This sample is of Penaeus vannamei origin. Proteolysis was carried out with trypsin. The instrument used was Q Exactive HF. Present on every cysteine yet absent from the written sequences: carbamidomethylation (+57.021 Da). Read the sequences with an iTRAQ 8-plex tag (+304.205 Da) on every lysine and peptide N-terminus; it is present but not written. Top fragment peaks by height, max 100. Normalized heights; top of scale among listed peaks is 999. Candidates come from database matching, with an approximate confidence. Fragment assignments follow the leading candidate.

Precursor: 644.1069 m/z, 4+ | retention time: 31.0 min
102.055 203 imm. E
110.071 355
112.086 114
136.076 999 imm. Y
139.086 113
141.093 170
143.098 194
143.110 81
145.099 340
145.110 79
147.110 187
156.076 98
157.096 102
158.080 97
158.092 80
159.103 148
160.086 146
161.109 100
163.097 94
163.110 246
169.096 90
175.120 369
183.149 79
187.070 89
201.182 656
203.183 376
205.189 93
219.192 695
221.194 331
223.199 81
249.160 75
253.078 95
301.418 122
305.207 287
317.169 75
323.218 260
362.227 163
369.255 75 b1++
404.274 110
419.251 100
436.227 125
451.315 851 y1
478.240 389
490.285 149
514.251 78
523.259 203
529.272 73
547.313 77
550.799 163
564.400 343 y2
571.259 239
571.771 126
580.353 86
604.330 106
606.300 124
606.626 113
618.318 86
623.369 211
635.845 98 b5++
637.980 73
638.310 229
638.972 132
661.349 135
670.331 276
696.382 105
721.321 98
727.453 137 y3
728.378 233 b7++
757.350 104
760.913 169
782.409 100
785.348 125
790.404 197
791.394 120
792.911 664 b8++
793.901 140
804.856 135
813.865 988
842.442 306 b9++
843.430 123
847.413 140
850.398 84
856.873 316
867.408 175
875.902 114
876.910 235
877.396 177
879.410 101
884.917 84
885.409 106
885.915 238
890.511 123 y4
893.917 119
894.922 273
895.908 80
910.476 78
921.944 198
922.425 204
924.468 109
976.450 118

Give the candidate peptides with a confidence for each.
KM[Oxidation]QEEGQEVYYIK - high, 99%

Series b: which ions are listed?
b1, b5, b7, b8 and b9.

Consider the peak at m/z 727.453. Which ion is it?
m/z 727.453 is assigned as y3, that is, the last 3 residues (YIK), charge 1+.

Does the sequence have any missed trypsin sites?
1: after K1.

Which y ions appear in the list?
y1, y2, y3 and y4.